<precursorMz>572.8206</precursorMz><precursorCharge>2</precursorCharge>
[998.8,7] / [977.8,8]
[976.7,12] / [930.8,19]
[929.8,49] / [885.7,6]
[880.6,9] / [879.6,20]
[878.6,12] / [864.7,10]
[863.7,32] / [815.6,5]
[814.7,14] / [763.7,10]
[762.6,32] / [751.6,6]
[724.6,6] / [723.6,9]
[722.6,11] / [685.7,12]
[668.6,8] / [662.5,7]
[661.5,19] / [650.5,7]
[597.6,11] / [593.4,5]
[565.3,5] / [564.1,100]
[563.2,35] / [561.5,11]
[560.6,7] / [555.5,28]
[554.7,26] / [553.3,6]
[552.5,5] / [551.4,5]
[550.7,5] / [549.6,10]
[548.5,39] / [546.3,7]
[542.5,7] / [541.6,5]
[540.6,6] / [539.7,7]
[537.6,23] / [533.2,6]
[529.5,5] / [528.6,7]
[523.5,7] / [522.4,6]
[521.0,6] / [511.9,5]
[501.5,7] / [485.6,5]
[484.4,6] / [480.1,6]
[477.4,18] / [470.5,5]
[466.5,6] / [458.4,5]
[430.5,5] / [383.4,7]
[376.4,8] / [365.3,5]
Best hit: APLTTLATSNR (secure)
Modified residues: none | Theoretical neutral mass: 1143.6248 Da | Error: +1.6 ppm | Matched intensity: 48% | Backbone bonds with an ion: 8 of 10 | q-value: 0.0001 | Precursor neutral mass: 1143.627 Da
Peaks accounted for:
- b4-H2O+, 365.3
- y3+, 376.4
- b4+, 383.4
- b5-H2O+, 466.5
- y4+, 477.4
- b5+, 484.4
- y10++, 537.6
- y5+, 548.5
- y5+ iso1, 549.6
- precursor-H2O++, 564.1
- b6+, 597.6
- b7-H2O+, 650.5
- y6+, 661.5
- y6+ iso1, 662.5
- b7+, 668.6
- b8-H2O+, 751.6
- y7+, 762.6
- y7+ iso1, 763.7
- y8+, 863.7
- y8+ iso1, 864.7
- y9+, 976.7
- y9+ iso1, 977.8

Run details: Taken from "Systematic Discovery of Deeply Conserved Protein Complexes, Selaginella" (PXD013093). Derived from Selaginella moellendorffii. The sample: run type: fraction series; material: green tissue; extract: native protein extract, size exclusion chromatography; fraction: SEC fraction 20. The proteins were cleaved with trypsin. Instrument = Orbitrap Fusion Lumos. Fragment m/z values are accurate only to about 0.5.